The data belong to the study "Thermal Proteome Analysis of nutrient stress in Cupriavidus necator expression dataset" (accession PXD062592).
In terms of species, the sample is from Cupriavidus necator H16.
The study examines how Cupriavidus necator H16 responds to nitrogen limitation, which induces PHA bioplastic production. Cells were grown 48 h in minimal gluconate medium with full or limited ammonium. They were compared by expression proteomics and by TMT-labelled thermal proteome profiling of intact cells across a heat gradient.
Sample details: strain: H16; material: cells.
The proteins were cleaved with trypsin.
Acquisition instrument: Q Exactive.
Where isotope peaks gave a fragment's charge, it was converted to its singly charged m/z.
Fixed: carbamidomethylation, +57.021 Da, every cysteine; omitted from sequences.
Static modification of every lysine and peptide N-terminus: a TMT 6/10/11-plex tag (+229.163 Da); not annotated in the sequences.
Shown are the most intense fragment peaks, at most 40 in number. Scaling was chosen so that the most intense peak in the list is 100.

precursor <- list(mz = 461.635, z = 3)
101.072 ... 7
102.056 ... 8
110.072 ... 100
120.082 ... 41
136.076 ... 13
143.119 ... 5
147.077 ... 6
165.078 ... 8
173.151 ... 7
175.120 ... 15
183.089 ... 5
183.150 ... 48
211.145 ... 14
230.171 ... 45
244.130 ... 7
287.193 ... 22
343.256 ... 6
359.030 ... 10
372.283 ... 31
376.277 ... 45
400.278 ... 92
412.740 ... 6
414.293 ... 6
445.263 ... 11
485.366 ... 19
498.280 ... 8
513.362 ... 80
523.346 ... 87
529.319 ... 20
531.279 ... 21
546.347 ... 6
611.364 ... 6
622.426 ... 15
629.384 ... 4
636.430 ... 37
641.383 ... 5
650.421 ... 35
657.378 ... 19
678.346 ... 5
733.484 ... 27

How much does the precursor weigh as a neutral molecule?
Taking the proton mass 1.00728 off the m/z and then multiplying by 3 gives 1381.883 Da.

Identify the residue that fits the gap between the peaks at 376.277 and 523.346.
The step is 147.069; phenylalanine (F) has residue mass 147.068 and matches it.

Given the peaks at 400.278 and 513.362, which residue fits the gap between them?
Gap 113.084: leucine or isoleucine (L/I), residue mass 113.084.

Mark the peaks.
- 110.07: immonium H
- 120.08: immonium F
- 183.15: int. PL-CO
- 211.15: int. PL
- 230.17: cleaved tag
- 287.19: b1+
- 372.28: a2+
- 376.28: y1+
- 400.28: b2+
- 485.37: a3+
- 513.36: b3+
- 523.35: y2+
- 622.43: a4+
- 636.43: y3+
- 650.42: b4+
- 733.48: y4+

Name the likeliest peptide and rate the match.
GLIHPLFK, probability 0.99